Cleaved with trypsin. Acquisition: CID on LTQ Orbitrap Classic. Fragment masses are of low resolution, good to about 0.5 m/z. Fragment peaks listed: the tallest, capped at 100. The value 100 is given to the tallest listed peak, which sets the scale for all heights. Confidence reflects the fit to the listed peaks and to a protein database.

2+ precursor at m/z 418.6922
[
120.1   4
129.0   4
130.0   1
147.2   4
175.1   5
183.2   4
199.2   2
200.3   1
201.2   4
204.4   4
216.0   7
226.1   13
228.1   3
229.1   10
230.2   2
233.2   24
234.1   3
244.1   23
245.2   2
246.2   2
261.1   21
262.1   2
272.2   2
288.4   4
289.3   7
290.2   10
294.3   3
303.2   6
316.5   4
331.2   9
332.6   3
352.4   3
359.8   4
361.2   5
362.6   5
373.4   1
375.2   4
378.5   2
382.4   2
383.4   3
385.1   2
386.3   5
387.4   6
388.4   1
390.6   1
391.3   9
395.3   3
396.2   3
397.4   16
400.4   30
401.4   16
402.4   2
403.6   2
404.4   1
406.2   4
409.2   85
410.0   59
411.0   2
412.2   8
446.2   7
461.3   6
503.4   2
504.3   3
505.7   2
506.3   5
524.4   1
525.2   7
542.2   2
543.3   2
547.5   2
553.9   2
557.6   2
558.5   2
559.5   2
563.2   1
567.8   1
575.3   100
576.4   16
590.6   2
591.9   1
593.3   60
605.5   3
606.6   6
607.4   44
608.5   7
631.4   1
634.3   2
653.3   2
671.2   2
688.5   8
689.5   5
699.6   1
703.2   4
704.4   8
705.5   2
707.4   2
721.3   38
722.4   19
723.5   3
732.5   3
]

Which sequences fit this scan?
NEFDSKP
Conf.: high, 98%

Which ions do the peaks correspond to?
  120.1 Imm-F
  216.0 a2
  226.1 b2-H2O
  244.1 b2
  331.2 y3
  391.3 b3
  409.2 p-H2O 2+
  446.2 y4
  506.3 b4
  593.3 y5
  721.3 b6
  722.4 y6
  723.5 y6 M+1

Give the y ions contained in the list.
y3, y4, y5 and y6.

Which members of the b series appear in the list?
b2, b3, b4 and b6.

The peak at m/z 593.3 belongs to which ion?
m/z 593.3: y5, the last 5 residues (FDSKP), charge 1+.